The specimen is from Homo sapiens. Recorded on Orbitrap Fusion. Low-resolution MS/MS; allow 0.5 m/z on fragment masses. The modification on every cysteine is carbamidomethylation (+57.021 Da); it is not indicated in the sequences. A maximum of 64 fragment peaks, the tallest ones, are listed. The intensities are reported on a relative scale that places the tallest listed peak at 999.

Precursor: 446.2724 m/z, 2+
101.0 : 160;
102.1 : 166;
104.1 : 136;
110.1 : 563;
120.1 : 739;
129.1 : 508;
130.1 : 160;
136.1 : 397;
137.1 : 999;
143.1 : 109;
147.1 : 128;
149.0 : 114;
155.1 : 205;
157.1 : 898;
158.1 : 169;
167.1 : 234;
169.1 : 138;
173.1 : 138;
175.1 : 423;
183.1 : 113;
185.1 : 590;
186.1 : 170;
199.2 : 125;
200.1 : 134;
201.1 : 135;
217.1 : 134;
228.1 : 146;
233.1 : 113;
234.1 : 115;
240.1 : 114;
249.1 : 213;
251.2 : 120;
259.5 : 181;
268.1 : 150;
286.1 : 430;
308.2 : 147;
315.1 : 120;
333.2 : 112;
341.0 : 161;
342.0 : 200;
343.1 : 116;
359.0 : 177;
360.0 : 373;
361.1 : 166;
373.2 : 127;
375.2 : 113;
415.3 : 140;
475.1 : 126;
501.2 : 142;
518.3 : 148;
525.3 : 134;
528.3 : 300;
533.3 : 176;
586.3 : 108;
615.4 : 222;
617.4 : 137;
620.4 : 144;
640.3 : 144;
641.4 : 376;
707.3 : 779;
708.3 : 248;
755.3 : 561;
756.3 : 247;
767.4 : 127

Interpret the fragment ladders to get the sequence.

Precursor neutral mass is 890.530 Da (m/z 446.2724, charge state 2+).

y series, C-terminal residue first, counted from water plus a proton (19.018):
y? 185.1: +166.1 = an open gap
y? 286.1: +101.0 = T
y? 415.3: +129.2 = E
y? 528.3: +113.0 = L/I
y? 641.4: +113.1 = L/I
y? 755.3: +113.9 = N
From the final y ion to the full peptide (MH+): 136.2 = an open gap

Start at 1.007 (a proton) and follow the b series from the N-terminus:
b2 251.2: +250.2 = a gap that could be H + L/I, or S + Y
b? 707.3: +456.1 = an open gap
From the end of the b ladder to the whole peptide (MH+, less water): 166.2 = an open gap

These singly charged ions give only part of the sequence: {136.2}NLLET{166.1}. Read L as L or I.

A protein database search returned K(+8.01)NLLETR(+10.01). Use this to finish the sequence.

K(+8.01) accounts for the 136.2 gap (calc. 136.109).
R(+10.01) accounts for the 166.1 gap (calc. 166.109).
The whole peptide comes to 890.530 Da, against 890.530 measured.

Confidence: very high, 99%
Assignments:
185.1 y1
286.1 y2
415.3 y3
528.3 y4
641.4 y5
755.3 y6
251.2 b2
707.3 b6
167.1 y1-H2O
268.1 y2-H2O
233.1 b2-H2O
234.1 b2-NH3
708.3 b6 M+1
756.3 y6 M+1